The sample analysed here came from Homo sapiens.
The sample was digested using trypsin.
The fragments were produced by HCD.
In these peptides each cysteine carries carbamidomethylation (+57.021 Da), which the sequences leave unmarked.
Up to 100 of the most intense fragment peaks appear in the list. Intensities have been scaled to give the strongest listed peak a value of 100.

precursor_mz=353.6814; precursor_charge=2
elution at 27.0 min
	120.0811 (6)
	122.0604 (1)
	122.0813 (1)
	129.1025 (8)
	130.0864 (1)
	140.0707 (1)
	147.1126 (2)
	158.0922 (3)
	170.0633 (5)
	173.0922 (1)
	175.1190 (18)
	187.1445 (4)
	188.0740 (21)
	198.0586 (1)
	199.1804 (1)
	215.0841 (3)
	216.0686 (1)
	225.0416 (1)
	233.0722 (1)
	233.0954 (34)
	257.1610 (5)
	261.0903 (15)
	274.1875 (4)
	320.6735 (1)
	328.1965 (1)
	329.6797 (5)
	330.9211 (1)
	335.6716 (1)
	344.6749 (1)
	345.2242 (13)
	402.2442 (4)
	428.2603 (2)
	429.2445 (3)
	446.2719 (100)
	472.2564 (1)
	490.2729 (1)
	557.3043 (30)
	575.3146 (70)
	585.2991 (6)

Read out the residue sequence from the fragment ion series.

In neutral form, the 2+ precursor at m/z 353.6814 has a mass of 705.348 Da.

Series: y; read from: C-terminus; start: water plus a proton (19.018):
y1 175.1190: +156.1012 = R
y2 274.1875: +99.0685 = V
y3 345.2242: +71.0367 = A
y4 446.2719: +101.0477 = T
y5 575.3146: +129.0427 = E
Step from the last y ion to MH+: 131.04 = M

Matched peptide: METAVR. Calculated mass: 705.348 Da.

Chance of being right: 99%
Annotated peaks:
158.0922  y1-NH3
173.0922  TA internal
175.1190  y1
233.0954  a2
257.1610  y2-NH3
261.0903  b2
274.1875  y2
328.1965  y3-NH3
344.6749  p-H2O(2+)
345.2242  y3
428.2603  y4-H2O
429.2445  y4-NH3
446.2719  y4
557.3043  y5-H2O
575.3146  y5